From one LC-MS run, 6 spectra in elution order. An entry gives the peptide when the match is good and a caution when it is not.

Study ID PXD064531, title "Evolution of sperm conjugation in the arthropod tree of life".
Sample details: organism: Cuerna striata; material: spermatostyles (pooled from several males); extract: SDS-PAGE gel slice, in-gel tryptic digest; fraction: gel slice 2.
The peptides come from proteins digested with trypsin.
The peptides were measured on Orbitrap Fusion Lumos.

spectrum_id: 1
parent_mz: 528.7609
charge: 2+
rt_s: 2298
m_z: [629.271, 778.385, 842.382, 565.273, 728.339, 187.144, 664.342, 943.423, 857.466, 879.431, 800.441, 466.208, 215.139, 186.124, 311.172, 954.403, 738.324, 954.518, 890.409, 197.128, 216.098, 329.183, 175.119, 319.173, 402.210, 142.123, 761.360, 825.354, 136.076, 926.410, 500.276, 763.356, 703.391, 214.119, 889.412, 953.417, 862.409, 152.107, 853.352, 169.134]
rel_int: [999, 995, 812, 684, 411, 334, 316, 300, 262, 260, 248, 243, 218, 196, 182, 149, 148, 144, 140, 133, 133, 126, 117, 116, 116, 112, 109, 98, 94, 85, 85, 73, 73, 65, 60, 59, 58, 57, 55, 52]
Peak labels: immonium Y 136.076, y1 175.119, internal-NV-28 186.124, a2 187.144, b2-18 197.128, internal-NV 214.119, b2 215.139, internal-TN 216.098, b3-18 311.172, y3 319.173, b3 329.183, y4-64 402.210, y4 466.208, y5-64 565.273, y5 629.271, y6-64 664.342, y6 728.339, y7-64 778.385, y7-17 825.354, y7 842.382, y8-64 879.431, y8-17 926.410, y8 943.423
Sequences that fit:
* LTNVYM(+15.99)SGR - 75%

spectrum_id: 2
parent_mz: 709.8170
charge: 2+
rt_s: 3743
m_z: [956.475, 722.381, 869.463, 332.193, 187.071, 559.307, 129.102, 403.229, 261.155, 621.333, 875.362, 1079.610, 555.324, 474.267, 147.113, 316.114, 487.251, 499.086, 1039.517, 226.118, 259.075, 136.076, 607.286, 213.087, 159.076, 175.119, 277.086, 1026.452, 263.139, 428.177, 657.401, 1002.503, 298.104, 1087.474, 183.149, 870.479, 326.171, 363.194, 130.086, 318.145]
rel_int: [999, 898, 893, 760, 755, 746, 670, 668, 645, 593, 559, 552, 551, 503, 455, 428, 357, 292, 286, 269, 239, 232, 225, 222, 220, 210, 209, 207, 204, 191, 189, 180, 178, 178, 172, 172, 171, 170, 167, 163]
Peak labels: y1-18 129.102, y1-17 130.086, y1 147.113, a2 159.076, b2 187.071, internal-EM(+15.99)-18 259.075, y2 261.155, internal-EM(+15.99) 277.086, b3-18 298.104, b3 316.114, y3 332.193, y4 403.229, y5 474.267, y6 621.333, y7 722.381, y9 956.475, y10-64 1039.517
Sequences that fit:
* ADEM(+15.99)SFTFAAANK - 99%
Elemental formula: C61H91N15O22S
Error: +0.8 ppm
Share of listed intensity explained: 55%
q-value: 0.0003
Cleavage: one end was not made by the enzyme
Stretches of unproven order: A1-D2, S5-F6

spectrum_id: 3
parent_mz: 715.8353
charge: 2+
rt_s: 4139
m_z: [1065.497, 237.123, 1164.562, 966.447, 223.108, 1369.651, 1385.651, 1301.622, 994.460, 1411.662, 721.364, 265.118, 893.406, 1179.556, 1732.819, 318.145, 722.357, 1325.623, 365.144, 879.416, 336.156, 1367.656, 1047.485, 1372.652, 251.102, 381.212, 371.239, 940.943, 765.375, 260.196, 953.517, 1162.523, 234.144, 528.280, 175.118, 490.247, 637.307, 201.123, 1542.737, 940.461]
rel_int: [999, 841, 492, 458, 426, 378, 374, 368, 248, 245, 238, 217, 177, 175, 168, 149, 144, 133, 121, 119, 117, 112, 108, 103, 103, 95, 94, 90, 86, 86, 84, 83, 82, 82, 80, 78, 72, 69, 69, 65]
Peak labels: a2 223.108, b2 251.102, y2 260.196, b3 365.144, y4 490.247, y6 765.375, y7 879.416, y8 966.447, y10-17 1162.523, y10 1179.556
Sequences that fit:
* SYNVSNFQDDLK picked at isotope +1 - 99%
Elemental formula: C62H92N16O23
Share of listed intensity explained: 21%
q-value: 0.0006
Stretches of unproven order: S1-Y2, F7-Q8, L11-K12

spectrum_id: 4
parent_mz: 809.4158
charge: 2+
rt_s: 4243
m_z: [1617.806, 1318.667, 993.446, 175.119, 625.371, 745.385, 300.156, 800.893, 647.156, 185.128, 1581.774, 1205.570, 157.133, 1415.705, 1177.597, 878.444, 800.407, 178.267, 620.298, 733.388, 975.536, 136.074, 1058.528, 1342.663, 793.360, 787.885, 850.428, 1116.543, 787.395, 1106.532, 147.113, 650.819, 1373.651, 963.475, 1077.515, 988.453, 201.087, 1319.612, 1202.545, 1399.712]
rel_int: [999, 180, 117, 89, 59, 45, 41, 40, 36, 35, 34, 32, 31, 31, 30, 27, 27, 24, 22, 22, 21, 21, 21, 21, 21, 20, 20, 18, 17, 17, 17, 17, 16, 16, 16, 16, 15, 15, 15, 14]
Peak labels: a2 157.133, y1 175.119, b2 185.128, b3 300.156, y5 625.371, precursor-18^2+ 800.407, precursor-17^2+ 800.893, y8-17 988.453, b9 993.446, b10 1106.532, y11 1318.667, b12 1342.663, y12-18 1415.705
Sequences that fit:
* AIDVTINEDLVHTR, carrying a sodium ion in place of a proton (+21.982 Da) at an undetermined site - 40%

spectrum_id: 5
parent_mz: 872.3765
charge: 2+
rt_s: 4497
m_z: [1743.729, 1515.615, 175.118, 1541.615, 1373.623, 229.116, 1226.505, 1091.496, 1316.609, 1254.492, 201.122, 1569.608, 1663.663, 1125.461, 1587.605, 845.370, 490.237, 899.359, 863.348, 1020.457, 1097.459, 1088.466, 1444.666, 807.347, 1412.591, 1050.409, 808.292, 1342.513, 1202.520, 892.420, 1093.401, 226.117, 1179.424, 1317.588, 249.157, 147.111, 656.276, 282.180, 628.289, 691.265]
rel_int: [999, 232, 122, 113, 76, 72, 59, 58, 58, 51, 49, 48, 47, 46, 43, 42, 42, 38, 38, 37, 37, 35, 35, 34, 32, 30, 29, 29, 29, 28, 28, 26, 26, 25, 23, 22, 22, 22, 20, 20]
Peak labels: y1 175.118, a2 201.122, b2 229.116, y3 490.237, a5 628.289, b5 656.276, y6 845.370, precursor-18^2+ 863.348, b8 899.359, y9 1088.466, a10 1097.459, b10 1125.461, a11 1226.505, b11 1254.492, y12 1515.615, b13 1569.608, precursor 1743.729
Sequences that fit:
* VELYEGGEPEEWER with a sodium ion in place of a proton (+21.982 Da); the site is not settled - 40%

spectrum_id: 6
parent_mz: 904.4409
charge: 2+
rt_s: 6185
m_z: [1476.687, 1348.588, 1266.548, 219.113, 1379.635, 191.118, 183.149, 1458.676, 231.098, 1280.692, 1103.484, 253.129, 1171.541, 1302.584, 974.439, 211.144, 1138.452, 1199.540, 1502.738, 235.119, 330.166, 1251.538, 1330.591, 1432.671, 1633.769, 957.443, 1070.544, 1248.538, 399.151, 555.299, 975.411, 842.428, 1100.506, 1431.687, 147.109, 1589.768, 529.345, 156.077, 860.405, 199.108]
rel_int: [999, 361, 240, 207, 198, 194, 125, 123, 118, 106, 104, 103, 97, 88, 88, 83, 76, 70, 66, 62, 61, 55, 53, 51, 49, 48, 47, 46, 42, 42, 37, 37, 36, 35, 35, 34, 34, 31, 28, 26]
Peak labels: internal-IP-28 183.149, a2 191.118, internal-IP 211.144, b2 219.113, y15-17^2+ 860.405, y10 1103.484, y11-18 1248.538, y11 1266.548, y12 1379.635, y13-18 1458.676, y13 1476.687, y14 1589.768
Sequences that fit:
* AFIPLYENMLSGTAMK, carrying a sodium ion in place of a proton (+21.982 Da) at an undetermined site - 40%